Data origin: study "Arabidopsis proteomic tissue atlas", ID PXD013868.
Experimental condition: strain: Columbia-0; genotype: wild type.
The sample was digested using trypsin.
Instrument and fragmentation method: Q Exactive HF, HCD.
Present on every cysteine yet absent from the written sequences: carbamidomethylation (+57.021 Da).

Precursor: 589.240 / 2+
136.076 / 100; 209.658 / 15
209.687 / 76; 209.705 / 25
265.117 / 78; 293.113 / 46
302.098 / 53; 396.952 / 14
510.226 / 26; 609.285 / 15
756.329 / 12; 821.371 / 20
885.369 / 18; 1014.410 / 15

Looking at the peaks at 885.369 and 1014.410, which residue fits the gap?
For a gap of 129.041, the match is glutamate (E), with residue mass 129.043.

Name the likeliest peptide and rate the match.
YEEM[+15.9949]VESM[+15.9949]K, 99%

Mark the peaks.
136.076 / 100 imm Y; 209.658 / 15 unknown
209.687 / 76 unknown; 209.705 / 25 unknown
265.117 / 78 a2; 293.113 / 46 b2
302.098 / 53 unknown; 396.952 / 14 unknown
510.226 / 26 y4; 609.285 / 15 y5
756.329 / 12 y6; 821.371 / 20 y7-CH4SO
885.369 / 18 y7; 1014.410 / 15 y8

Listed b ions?
b2.

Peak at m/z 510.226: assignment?
The peak at m/z 510.226 is assigned to y4, which represents the last 4 residues (ESMK), charge 1+.

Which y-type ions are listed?
y4, y5, y6, y7 and y8.